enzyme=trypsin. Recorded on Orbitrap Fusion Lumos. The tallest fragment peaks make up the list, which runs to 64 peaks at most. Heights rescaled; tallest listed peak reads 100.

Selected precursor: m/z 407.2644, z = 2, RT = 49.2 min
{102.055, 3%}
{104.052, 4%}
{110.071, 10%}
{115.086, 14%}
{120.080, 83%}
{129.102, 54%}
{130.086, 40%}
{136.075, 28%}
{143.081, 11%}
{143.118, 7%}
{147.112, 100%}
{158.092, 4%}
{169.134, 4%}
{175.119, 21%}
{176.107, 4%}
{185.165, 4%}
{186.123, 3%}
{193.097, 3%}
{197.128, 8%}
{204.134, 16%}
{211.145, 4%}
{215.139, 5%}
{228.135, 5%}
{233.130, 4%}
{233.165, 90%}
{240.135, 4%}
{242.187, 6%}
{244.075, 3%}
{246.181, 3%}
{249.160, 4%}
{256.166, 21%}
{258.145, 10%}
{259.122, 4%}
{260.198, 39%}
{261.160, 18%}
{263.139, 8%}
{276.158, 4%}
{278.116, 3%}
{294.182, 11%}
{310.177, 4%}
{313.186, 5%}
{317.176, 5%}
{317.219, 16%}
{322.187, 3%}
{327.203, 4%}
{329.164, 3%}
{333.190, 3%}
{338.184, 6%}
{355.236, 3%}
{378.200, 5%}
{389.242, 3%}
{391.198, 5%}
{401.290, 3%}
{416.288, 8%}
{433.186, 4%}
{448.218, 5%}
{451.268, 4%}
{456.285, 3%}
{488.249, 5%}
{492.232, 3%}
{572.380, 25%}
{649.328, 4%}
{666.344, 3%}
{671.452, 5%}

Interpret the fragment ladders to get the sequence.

For precursor m/z 407.2644 and charge 2+: neutral mass 812.514 Da.

y ladder from the C-terminus, baseline water + proton = 19.018:
y1 147.112: +128.094 = K
y2 204.134: +57.022 = G
y3 317.219: +113.085 = L/I
y4 416.288: +99.069 = V
y 572.380: +156.092 = a gap consistent with R, or G + V
y 671.452: +99.072 = V
Gap from the last y ion to MH+: 142.07 = a mass that would fit A + A

These steps get as far as <gap 142.07>V<gap 156.092>VLGK, leaving the gaps open. L = Leu or Ile.

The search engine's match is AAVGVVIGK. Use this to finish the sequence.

142.07 = AA (calculated 142.074)
156.092 = GV (calculated 156.090)
Whole peptide: calculated 812.512 Da, measured 812.514.

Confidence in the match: secure
Peak annotations:
147.112,y1 +K
204.134,y2 +G
317.219,y3 +I
416.288,y4 +V
572.380,y6 +GV
671.452,y7 +V
143.081,b2 +AA
129.102,y1-H2O
130.086,y1-NH3
186.123,y2-H2O
115.086,a2
228.135,AVG internal
256.166,VGV internal
327.203,AVGV internal
355.236,VGVV internal